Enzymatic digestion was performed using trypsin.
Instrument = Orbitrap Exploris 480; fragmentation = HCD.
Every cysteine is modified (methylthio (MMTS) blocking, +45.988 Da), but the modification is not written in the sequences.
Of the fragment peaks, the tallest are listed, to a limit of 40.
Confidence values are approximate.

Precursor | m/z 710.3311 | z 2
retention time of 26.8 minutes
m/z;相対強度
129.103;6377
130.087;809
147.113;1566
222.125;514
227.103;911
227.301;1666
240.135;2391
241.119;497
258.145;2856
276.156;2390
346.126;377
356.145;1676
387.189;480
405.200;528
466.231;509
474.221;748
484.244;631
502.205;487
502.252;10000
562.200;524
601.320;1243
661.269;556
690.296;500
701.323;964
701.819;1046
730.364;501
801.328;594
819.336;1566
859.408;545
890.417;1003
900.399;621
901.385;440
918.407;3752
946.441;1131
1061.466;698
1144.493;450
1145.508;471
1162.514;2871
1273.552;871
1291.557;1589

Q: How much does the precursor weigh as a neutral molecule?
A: The neutral mass is 1418.648 Da, from (m/z − 1.00728) × 2.

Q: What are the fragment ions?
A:
147.113,y1
276.156,y2
405.200,y3
502.252,y4
601.320,y5
730.364,y6
859.408,y7
946.441,y8
1061.466,y9
1162.514,y10
1291.557,y11
258.145,b2
474.221,b4
690.296,b6
819.336,b7
918.407,b8
1144.493,b10
1273.552,b11
129.103,y1-H2O
130.087,y1-NH3
387.189,y3-H2O
484.244,y4-H2O
240.135,b2-H2O
241.119,b2-NH3
801.328,b7-H2O
900.399,b8-H2O
901.385,b8-NH3
890.417,a8
701.323,precursor-H2O++
701.819,precursor-NH3++
227.103,PE internal
346.126,ETD internal
356.145,PEE internal

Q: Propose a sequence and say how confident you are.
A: KETDSEEVPEEK 0.99

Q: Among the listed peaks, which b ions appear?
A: b2, b4, b6, b7, b8, b10 and b11.

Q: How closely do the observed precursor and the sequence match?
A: A theoretical m/z of 710.3279 puts the error at +4.5 ppm.

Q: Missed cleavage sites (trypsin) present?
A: No cut occurred after K1, so the count is 1.

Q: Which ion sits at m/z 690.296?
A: It is b6 at m/z 690.296: the first 6 residues (KETDSE), charge 1+.